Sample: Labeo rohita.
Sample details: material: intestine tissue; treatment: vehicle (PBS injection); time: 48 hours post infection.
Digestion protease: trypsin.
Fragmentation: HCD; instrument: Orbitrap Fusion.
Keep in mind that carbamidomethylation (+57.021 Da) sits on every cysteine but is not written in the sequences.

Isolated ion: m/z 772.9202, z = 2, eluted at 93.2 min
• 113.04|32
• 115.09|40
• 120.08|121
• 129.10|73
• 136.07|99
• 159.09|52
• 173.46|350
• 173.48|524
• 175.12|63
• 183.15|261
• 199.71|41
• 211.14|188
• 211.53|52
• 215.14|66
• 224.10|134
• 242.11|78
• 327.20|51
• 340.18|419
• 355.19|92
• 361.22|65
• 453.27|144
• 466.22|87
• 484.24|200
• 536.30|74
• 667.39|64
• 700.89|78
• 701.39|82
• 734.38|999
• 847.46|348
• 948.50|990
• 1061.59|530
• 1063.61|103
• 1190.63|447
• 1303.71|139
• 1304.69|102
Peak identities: 175.12 (y1 +R) | 361.22 (y3 +VS) | 734.38 (y6 +PFE) | 847.46 (y7 +L) | 948.50 (y8 +T) | 1061.59 (y9 +I) | 1190.63 (y10 +E) | 1303.71 (y11 +L) | 700.89 (y12^2 +P) | 242.11 (b3 +GSP) | 355.19 (b4 +L) | 484.24 (b5 +E) | 224.10 (b3-H2O) | 466.22 (b5-H2O) | 327.20 (a4) | 183.15 (int. PL-CO) | 211.14 (int. PL) | 215.14 (int. IT) | 340.18 (int. PLE) | 453.27 (int. PLEI) | 667.39 (int. PLEITL) | 120.08 (Imm-F)
Peptide: GSPLEITLPFEVSR
ID confidence: very strong, 99%
PTMs: none | Calculated monoisotopic mass: 1543.8246 Da | Share of listed intensity explained: 77% | Neutral mass: 1543.826 Da | Order not fixed by the main ion series: G1-S2, P9-E11, V12-S13